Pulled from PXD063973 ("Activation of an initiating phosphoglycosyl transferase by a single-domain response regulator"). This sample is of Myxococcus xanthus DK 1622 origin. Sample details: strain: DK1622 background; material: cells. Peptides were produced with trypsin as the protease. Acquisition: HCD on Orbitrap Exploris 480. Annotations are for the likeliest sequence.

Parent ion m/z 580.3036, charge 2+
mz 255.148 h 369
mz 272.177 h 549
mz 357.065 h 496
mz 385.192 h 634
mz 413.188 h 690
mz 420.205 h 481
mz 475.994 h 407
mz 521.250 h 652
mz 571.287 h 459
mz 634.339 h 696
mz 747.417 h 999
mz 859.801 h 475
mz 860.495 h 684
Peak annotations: nothing assigned
Likeliest peptide: no peptide assigned
Neutral mass: 1158.593 Da